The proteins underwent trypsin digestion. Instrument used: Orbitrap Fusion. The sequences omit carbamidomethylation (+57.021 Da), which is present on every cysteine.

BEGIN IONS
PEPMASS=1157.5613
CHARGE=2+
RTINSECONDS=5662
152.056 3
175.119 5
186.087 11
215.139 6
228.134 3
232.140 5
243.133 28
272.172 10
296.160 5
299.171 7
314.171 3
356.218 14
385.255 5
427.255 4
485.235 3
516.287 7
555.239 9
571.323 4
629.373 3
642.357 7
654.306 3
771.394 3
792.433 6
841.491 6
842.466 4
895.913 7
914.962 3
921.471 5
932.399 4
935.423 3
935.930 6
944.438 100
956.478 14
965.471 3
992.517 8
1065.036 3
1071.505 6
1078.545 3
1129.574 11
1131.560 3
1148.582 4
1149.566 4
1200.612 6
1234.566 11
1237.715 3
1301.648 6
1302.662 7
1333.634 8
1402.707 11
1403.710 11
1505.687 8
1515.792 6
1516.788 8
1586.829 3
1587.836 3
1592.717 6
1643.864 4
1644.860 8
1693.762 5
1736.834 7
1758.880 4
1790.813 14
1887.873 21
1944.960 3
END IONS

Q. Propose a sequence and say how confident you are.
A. {"LELAPPTSGDVYDNAEAGEIPR": 0.99}

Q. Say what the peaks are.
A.
175.119  y1
186.087  int NA
215.139  a2
243.133  b2
272.172  y2
296.160  int PPT
314.171  int ELA
356.218  b3
385.255  y3
427.255  b4
555.239  int PPTSGD
571.323  y5
642.357  y6
771.394  y7
895.913  y17++
935.930  y18-NH3++
944.438  y18++
956.478  y9
1071.505  y10
1234.566  y11
1333.634  y12
1505.687  y14
1592.717  y15
1693.762  y16
1790.813  y17
1887.873  y18